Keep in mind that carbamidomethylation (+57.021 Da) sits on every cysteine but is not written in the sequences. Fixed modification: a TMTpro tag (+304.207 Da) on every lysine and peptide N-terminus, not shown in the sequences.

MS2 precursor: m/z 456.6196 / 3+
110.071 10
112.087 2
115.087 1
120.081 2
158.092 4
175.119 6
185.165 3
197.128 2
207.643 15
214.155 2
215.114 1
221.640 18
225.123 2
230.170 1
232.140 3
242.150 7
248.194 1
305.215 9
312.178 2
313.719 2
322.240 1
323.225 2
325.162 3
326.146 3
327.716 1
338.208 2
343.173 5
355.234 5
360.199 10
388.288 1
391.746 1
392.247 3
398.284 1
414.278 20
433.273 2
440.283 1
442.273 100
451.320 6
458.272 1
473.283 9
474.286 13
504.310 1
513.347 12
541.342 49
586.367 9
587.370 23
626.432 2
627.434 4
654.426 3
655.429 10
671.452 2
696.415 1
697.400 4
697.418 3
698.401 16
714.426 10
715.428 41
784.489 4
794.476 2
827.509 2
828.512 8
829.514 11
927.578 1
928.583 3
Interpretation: HVIQLLQGR (confidence 0.99)
Elemental formula: C55[13C]7H107N17[15N]2O15
Precursor mass error: +0.0 ppm
Share of listed intensity explained: 61%
Cleavages seen: 8 of 8
Order not shown by the fragments: none
Annotated peaks:
110.071 10 Imm-H
112.087 2 Imm-R-NH3
115.087 1 unassigned
120.081 2 unassigned
158.092 4 y1-NH3
175.119 6 y1
185.165 3 unassigned
197.128 2 unassigned
207.643 15 unassigned
214.155 2 int IQ-CO
215.114 1 y2-NH3
221.640 18 b1^2+
225.123 2 unassigned
230.170 1 unassigned
232.140 3 y2
242.150 7 int IQ
248.194 1 unassigned
305.215 9 intact tag
312.178 2 unassigned
313.719 2 unassigned
322.240 1 unassigned
323.225 2 unassigned
325.162 3 unassigned
326.146 3 unassigned
327.716 1 b3^2+
338.208 2 unassigned
343.173 5 y3-NH3
355.234 5 int IQL
360.199 10 y3
388.288 1 unassigned
391.746 1 b4^2+
392.247 3 unassigned
398.284 1 unassigned
414.278 20 a1
433.273 2 unassigned
440.283 1 unassigned
442.273 100 b1
451.320 6 unassigned
458.272 1 unassigned
473.283 9 y4
474.286 13 unassigned
504.310 1 unassigned
513.347 12 a2
541.342 49 b2
586.367 9 y5
587.370 23 unassigned
626.432 2 a3
627.434 4 unassigned
654.426 3 b3
655.429 10 unassigned
671.452 2 unassigned
696.415 1 unassigned
697.400 4 y6-NH3
697.418 3 unassigned
698.401 16 unassigned
714.426 10 y6
715.428 41 unassigned
784.489 4 unassigned
794.476 2 unassigned
827.509 2 y7
828.512 8 unassigned
829.514 11 unassigned
927.578 1 unassigned
928.583 3 unassigned

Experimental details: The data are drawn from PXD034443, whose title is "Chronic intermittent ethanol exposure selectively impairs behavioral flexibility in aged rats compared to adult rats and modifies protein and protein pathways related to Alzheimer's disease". The sample was sourced from Rattus norvegicus. Experimental condition: material: hippocampus; time: aged (70 weeks old at start); tmt mix: ethanol gavage and water gavage rats; fraction: 20. enzyme=trypsin. Instrument for these spectra: Q Exactive HF.